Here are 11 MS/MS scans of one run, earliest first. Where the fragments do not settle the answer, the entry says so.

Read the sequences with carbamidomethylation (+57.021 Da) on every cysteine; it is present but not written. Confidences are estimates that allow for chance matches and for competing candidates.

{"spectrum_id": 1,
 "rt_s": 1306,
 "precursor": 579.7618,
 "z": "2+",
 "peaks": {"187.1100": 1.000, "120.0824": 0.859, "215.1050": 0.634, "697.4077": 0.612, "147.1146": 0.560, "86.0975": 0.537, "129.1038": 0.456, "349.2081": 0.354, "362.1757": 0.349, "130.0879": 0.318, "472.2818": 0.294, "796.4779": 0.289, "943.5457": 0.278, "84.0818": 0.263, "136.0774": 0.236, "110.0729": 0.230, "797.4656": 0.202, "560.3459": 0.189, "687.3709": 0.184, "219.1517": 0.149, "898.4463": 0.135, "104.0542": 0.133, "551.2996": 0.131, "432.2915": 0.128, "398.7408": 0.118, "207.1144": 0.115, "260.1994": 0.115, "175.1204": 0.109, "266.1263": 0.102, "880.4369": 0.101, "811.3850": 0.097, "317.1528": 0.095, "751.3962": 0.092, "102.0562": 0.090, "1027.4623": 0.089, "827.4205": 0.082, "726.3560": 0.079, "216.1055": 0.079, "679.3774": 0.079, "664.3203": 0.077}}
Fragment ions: 175.1204 y1 +R, 664.3203 y5, 811.3850 y6 +F, 1027.4623 y8 +SE, 102.0562 immonium E, 104.0542 immonium M, 120.0824 immonium F
Ranking:
#1 MSEFNNNFR - 0.75
#2 another sequence or form - 0.25

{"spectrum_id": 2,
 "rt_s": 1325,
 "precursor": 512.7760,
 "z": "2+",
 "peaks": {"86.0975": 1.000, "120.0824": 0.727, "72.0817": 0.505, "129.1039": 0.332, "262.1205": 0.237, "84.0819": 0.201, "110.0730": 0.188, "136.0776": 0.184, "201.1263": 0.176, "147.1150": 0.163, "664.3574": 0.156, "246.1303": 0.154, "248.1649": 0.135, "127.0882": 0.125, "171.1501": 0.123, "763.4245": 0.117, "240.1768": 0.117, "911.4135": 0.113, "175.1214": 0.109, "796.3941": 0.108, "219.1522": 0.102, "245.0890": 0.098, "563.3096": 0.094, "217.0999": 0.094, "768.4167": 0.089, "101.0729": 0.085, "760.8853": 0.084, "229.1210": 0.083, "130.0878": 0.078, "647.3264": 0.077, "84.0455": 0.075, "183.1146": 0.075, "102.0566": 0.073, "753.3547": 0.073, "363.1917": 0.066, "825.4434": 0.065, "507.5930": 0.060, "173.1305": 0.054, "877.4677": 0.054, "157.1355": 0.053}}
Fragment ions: 147.1150 y1 +K, 248.1649 y2 +T, 363.1917 y3 +D, 563.3096 y5 +TV, 664.3574 y6 +T, 763.4245 y7 +V, 877.4677 y8 +N, 262.1205 b2 +FN, 129.1039 y1-H2O, 130.0878 y1-NH3, 647.3264 y6-NH3, 245.0890 b2-NH3, 72.0817 immonium V, 84.0819 immonium K-NH3, 120.0824 immonium F
Ranking:
#1 FNVTTVDTK - 0.99
Calculated monoisotopic mass: 1023.5237 Da
Intensity explained: 47%
Termini: one end was not made by the enzyme

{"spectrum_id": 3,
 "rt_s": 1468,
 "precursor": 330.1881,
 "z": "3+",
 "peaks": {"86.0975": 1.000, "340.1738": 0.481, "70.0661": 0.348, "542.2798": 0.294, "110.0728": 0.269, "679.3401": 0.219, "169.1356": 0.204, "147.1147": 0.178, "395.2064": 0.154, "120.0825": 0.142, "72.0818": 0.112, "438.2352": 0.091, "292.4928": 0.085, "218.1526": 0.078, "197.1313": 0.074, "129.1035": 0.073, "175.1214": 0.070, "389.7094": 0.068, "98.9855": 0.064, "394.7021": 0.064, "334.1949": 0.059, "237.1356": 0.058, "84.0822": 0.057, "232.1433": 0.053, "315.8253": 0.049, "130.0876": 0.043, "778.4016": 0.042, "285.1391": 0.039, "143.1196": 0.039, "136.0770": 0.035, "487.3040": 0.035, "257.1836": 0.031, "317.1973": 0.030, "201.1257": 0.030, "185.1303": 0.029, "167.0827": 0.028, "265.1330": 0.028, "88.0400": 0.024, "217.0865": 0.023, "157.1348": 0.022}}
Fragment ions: 175.1214 y1 +R, 232.1433 y2 +G, 395.2064 y3 +Y, 542.2798 y4 +F, 679.3401 y5 +H, 340.1738 y5^2, 389.7094 y6^2 +V, 438.2352 y7^2 +P, 292.4928 y7^3, 169.1356 PV-CO internal, 197.1313 PV internal, 237.1356 VH internal, 285.1391 HF internal, 70.0661 immonium P, 72.0818 immonium V, 86.0975 immonium L/I, 110.0728 immonium H, 120.0825 immonium F, 136.0770 immonium Y
Ranking:
#1 LPVHFYGR - 0.99
Calculated monoisotopic mass: 987.5290 Da
Intensity explained: 79%
Termini: one end was not made by the enzyme

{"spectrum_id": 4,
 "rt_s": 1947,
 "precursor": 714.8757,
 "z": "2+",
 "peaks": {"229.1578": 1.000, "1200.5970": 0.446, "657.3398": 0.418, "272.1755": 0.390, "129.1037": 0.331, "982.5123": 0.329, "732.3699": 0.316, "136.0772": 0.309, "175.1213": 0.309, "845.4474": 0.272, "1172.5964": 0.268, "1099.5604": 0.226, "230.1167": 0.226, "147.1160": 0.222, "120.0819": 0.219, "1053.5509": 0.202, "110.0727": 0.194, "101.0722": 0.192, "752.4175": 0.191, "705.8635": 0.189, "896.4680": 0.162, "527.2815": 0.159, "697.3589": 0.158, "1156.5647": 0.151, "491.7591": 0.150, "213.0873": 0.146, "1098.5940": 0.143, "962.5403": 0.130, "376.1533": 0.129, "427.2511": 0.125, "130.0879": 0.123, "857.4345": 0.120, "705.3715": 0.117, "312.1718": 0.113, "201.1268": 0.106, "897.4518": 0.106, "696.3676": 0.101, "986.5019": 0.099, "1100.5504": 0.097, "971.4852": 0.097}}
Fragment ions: -
Ranking: unknown

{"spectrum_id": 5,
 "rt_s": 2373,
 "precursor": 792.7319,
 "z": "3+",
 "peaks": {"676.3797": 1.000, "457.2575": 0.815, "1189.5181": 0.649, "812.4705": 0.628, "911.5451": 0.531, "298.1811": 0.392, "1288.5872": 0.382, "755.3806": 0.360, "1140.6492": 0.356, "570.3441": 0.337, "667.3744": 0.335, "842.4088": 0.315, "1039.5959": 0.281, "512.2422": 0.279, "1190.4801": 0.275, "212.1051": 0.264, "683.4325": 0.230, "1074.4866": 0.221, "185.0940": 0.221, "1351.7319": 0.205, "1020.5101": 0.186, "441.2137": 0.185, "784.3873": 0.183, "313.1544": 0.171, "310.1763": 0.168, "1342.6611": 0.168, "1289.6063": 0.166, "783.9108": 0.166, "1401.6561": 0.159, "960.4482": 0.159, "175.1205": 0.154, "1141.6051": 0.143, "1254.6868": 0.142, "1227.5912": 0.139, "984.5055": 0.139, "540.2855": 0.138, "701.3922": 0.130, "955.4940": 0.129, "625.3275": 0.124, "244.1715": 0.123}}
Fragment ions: 755.3806 y8, 842.4088 y9 +S, 955.4940 y10 +L, 1020.5101 b10, 1289.6063 b12-H2O
Ranking:
#1 GGGHINHSIFWTNLSPNGGGEPK - 0.60
#2 another sequence or form - 0.40

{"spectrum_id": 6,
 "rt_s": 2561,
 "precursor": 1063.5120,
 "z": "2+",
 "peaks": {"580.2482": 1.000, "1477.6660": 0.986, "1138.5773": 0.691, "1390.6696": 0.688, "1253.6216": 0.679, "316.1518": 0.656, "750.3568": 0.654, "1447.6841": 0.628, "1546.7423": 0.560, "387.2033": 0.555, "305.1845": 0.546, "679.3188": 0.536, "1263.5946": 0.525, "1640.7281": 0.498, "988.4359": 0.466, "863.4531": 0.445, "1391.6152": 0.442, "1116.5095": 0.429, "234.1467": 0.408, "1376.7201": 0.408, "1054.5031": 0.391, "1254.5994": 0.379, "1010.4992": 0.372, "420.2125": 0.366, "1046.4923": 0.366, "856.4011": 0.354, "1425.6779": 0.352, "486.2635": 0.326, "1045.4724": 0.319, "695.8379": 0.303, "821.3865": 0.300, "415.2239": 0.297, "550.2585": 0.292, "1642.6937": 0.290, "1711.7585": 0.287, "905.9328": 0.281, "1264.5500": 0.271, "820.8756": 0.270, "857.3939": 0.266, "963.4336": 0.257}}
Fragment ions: 234.1467 y2 +SK, 305.1845 y3 +A, 420.2125 y4 +D, 580.2482 y5 +C, 679.3188 y6 +V, 750.3568 y7 +A, 863.4531 y8 +L, 1010.4992 y9 +F, 1138.5773 y11 +GA, 1390.6696 y13 +HD, 695.8379 y13^2, 1477.6660 y14 +S, 1640.7281 y15 +Y, 820.8756 y15^2, 1711.7585 y16 +A, 856.4011 y16^2, 905.9328 y17^2 +V, 963.4336 y18^2 +D, 316.1518 b3 +VTD, 415.2239 b4 +V, 486.2635 b5 +A, 988.4359 b9, 1045.4724 b10 +G, 1116.5095 b11 +A, 1263.5946 b12 +F, 1447.6841 b14 +LA, 1546.7423 b15 +V, 1054.5031 parent-H2O^2
Ranking:
#1 VTDVAYSHDGAFLAVCDASK - 0.99
Calculated monoisotopic mass: 2124.9786 Da
Intensity explained: 75%
Termini: one end was not made by the enzyme

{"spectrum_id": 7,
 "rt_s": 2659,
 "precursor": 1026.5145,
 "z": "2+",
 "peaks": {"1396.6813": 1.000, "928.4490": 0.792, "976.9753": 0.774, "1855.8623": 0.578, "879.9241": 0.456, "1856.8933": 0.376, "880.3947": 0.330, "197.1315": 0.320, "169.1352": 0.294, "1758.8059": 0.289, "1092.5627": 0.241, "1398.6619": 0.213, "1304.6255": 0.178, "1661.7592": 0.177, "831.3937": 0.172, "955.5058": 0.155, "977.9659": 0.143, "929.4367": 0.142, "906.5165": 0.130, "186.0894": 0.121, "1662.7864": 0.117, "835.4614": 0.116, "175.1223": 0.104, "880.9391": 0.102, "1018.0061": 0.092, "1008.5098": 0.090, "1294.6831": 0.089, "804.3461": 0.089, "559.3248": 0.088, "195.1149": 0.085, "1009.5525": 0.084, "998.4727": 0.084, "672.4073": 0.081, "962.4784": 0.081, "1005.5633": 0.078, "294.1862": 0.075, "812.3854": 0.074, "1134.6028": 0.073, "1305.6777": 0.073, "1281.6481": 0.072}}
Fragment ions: 955.5058 y8, 1092.5627 y9 +H, 1304.6255 y11 +PD, 1661.7592 y14 +PME, 831.3937 y14^2, 1758.8059 y15 +P, 879.9241 y15^2, 1855.8623 y16 +P, 928.4490 y16^2, 976.9753 y17^2 +P, 197.1315 b2 +VP, 294.1862 b3 +P, 169.1352 a2, 1018.0061 parent-NH3^2, 195.1149 PP internal
Ranking:
#1 VPPPPMEPDHPFYSNISK - 0.90
Calculated monoisotopic mass: 2050.9822 Da
Intensity explained: 54%
Termini: one end was not made by the enzyme

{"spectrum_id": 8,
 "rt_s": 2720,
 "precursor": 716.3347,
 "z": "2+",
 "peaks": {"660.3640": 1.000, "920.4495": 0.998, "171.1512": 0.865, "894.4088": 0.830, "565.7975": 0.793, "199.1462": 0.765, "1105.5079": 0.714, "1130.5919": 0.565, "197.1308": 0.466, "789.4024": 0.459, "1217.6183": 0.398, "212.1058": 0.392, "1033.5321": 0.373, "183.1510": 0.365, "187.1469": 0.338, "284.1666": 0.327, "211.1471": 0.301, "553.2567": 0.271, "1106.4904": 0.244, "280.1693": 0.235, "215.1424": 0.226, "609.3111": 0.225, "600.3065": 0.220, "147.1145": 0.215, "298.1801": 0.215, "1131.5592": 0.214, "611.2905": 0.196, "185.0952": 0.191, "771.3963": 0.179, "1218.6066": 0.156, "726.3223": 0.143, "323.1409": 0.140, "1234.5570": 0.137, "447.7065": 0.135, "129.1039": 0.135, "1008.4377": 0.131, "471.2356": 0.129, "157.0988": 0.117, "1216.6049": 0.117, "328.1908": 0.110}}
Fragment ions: -
Ranking:
#1 DSASYYLNDLDR - 0.55
#2 another sequence or form - 0.45

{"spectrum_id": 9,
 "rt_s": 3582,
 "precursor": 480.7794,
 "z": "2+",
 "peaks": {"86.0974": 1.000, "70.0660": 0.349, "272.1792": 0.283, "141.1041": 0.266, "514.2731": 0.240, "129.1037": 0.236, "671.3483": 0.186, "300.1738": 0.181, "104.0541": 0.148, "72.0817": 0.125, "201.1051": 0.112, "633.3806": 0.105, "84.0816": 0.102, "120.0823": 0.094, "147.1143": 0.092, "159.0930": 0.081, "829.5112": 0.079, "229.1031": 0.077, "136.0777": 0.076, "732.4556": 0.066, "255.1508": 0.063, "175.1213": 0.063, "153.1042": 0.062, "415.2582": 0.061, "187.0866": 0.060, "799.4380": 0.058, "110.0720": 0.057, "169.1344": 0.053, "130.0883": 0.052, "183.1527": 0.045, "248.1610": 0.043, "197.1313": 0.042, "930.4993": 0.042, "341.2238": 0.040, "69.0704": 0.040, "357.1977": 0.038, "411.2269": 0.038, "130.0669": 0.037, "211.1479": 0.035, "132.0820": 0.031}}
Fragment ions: 175.1213 y1 +R, 633.3806 y5, 732.4556 y6 +V, 829.5112 y7 +P, 415.2582 y7^2, 229.1031 b2 +MP, 201.1051 a2, 300.1738 a3, 169.1344 PV-CO internal, 197.1313 PV internal, 70.0660 immonium P, 72.0817 immonium V, 86.0974 immonium L/I, 104.0541 immonium M
Ranking:
#1 MPVTMLIR - 0.60
#2 another sequence or form - 0.40

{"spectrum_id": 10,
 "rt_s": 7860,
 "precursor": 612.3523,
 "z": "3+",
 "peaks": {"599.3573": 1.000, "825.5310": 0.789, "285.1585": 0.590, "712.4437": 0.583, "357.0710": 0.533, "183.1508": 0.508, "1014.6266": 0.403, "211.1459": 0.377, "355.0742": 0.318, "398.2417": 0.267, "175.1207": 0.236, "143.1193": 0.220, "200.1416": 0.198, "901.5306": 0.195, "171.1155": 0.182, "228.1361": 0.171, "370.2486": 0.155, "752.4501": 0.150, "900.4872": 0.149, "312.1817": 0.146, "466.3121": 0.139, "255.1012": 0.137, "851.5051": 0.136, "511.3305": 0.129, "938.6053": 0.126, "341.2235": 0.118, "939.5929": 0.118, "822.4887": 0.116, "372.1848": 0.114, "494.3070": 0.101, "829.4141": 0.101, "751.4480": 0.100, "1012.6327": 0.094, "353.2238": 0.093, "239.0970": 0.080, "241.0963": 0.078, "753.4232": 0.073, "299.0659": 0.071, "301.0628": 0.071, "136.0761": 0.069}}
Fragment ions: 175.1207 y1 +R, 312.1817 y2 +H, 829.4141 y7, 211.1459 b2 +IP, 751.4480 b6, 822.4887 b7 +A, 183.1508 a2
Ranking:
#1 IPILQWAIASTTLDHR - 0.65
#2 another sequence or form - 0.35

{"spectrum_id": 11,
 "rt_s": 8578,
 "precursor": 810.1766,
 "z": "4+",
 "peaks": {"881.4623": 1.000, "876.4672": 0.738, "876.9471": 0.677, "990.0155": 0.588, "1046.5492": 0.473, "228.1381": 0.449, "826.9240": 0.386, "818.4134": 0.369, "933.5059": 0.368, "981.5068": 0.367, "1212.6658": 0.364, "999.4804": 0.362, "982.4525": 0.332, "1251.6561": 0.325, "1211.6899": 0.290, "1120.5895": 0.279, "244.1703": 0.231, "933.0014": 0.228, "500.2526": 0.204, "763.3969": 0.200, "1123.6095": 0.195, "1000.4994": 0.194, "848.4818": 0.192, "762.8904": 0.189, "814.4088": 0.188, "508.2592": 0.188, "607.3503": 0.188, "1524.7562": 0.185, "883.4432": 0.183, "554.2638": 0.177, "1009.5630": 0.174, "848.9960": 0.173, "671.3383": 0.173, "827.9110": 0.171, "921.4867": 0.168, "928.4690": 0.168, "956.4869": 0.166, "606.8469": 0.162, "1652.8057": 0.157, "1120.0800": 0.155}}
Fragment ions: 508.2592 y4, 881.4623 y7 +PLY, 1009.5630 y8 +K, 1123.6095 y9 +N, 1251.6561 y10 +Q, 1524.7562 y12 +CI, 762.8904 y12^2, 1652.8057 y13 +Q, 826.9240 y13^2, 876.4672 y14^2 +V, 933.0014 y15^2 +L, 990.0155 y16^2 +N, 1046.5492 y17^2 +L, 1120.0800 y18^2 +F, 814.4088 b7, 999.4804 b9 +NA, 500.2526 b9^2, 818.4134 y13-NH3^2, 981.5068 y16-NH3^2, 554.2638 b5-H2O, 982.4525 b9-NH3, 928.4690 b16-H2O^2, 228.1381 LN internal, 763.3969 y12^2 13C, 933.5059 y15^2 13C, 1120.5895 y18^2 13C
Ranking:
#1 EVK[+43.0058]GDLENAFLNLVQCIQNKPLYFADR - 0.35
#2 another sequence or form - 0.65

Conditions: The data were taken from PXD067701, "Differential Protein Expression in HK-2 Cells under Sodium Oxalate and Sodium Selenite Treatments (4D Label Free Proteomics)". The specimen is from Homo sapiens. Experimental condition: strain: HK-2; material: cells; treatment: sodium oxalate. The proteins had been digested by trypsin. Fragmentation by HCD; spectra measured on Q Exactive.